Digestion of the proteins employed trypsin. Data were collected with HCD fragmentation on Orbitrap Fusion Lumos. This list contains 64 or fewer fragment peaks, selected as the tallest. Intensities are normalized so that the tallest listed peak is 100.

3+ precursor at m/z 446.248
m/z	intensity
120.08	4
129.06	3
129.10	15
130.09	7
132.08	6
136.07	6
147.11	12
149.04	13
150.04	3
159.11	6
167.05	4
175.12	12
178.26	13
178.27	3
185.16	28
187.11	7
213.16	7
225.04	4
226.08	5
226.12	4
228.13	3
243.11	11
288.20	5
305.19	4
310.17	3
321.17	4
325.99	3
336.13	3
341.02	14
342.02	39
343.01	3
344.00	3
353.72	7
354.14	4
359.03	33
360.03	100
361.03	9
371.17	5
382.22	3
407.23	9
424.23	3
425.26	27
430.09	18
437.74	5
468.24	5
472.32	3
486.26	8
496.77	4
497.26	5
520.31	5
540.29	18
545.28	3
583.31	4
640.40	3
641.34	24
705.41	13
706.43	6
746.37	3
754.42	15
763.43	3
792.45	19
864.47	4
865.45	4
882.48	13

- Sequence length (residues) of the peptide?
  It contains 11 residues.

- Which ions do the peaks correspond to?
  y1 +R: 175.12
y2 +I: 288.20
y3 +H: 425.26
y4 +N[Deamidated]: 540.29
y5 +T: 641.34
y5^2: 321.17
y6 +L: 754.42
y7 +Q: 882.48
b2 +VL: 213.16
y7-H2O: 864.47
y7-NH3: 865.45
y8-H2O^2: 496.77
y8-NH3^2: 497.26
b3-NH3: 310.17
a2: 185.16
internal TN[Deamidated]H-H2O: 336.13
internal TN[Deamidated]H: 354.14
internal NQQ: 371.17

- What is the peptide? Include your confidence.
  VLNQQLTN[Deamidated]HIR
Reliability: 99%

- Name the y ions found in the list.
  y1, y2, y3, y4, y5, y6 and y7.

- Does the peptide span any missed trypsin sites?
  Missed cleavages: none.

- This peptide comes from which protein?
  Dynamin-1 (DNM1, A0A2I3N543, Papio anubis), residues 280 to 290; it is shared, with other genes numbering 1.